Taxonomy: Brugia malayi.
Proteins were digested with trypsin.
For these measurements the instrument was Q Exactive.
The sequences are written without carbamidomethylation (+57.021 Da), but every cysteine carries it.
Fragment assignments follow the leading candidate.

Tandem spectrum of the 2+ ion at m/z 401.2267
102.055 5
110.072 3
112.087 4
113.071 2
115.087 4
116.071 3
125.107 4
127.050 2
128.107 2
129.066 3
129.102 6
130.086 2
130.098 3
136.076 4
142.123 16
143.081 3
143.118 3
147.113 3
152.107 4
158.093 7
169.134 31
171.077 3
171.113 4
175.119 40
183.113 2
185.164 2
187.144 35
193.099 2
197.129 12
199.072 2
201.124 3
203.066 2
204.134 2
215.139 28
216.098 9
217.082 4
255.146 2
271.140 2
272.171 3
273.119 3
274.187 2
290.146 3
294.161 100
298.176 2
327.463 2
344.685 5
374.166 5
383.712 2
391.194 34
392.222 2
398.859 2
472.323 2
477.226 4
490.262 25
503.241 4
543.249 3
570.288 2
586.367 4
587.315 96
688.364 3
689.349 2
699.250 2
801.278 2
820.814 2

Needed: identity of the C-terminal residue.
Arginine [R].

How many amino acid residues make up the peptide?
7 amino acid residues.

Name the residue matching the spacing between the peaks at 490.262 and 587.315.
The distance between the peaks is 97.053, which fits the residue mass of proline (P), 97.053.

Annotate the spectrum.
175.119: y1; 290.146: y2; 391.194: y3; 490.262: y4; 587.315: y5; 294.161: y5++; 688.364: y6; 344.685: y6++; 215.139: b2; 158.093: y1-NH3; 273.119: y2-NH3; 374.166: y3-NH3; 570.288: y5-NH3; 197.129: b2-H2O; 187.144: a2; 392.222: p-H2O++; 183.113: internal-VT-H2O; 199.072: internal-TD-H2O; 201.124: internal-VT; 217.082: internal-TD; 298.176: internal-TPV; 112.087: imm(R-NH3)

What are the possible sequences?
ITPVTDR 99%

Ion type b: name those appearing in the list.
b2.